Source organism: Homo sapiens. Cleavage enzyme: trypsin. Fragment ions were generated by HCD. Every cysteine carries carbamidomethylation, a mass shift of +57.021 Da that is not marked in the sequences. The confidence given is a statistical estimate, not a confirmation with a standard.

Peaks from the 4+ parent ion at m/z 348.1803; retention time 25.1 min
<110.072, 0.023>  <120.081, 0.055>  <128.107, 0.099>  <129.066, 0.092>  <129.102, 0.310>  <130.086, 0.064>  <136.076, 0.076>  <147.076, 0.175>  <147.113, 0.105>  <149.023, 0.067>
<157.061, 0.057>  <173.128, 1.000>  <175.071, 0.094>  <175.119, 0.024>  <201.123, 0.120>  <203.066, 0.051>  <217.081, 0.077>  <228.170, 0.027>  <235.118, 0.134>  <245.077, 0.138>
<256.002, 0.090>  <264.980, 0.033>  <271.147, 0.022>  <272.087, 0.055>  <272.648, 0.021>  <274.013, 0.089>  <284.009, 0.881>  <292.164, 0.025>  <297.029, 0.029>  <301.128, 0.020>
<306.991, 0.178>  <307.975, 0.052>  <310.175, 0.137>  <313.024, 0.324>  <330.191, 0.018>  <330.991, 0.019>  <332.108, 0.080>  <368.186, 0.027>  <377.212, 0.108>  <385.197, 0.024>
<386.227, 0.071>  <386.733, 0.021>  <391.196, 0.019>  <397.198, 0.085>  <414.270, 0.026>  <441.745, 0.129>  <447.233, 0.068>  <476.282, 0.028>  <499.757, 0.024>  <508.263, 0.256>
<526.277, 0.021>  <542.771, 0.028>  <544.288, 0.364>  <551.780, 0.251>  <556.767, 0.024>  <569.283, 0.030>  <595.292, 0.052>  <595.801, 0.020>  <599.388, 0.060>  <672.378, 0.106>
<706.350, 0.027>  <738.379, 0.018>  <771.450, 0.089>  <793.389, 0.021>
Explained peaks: 110.072 [imm(H)], 129.102 [y1-H2O], 130.086 [y1-NH3], 136.076 [imm(Y)], 147.076 [y2-NH3²⁺], 147.113 [y1], 157.061 [internal-SS-H2O], 173.128 [a2], 175.071 [internal-SS], 201.123 [b2], 203.066 [internal-SD], 217.081 [internal-DE-CO], 228.170 [internal-VK], 235.118 [internal-PH], 245.077 [internal-DE], 272.648 [y4²⁺], 292.164 [y2-H2O], 301.128 [internal-HY], 310.175 [y2], 332.108 [internal-SDE], 368.186 [y9³⁺], 386.227 [y6²⁺], 397.198 [y10³⁺], 441.745 [y7-H2O²⁺], 447.233 [y3], 499.757 [y8-NH3²⁺], 508.263 [y8²⁺], 526.277 [y4-H2O], 542.771 [y9-H2O²⁺], 544.288 [y4], 551.780 [y9²⁺], 595.292 [y10²⁺], 672.378 [y5], 771.450 [y6]
Matches:
* SISSDEVKPHYK: 99%
Molecular formula: C61H96N16O21 | Calculated mass: 1388.6936 Da | Intensity explained: 63% | From protein: E3 ubiquitin-protein ligase listerin (LTN1, O94822) | Protein positions: 1100-1111 | Species: Homo sapiens | Order not fixed by the main ion series: S1-I2, D5-E6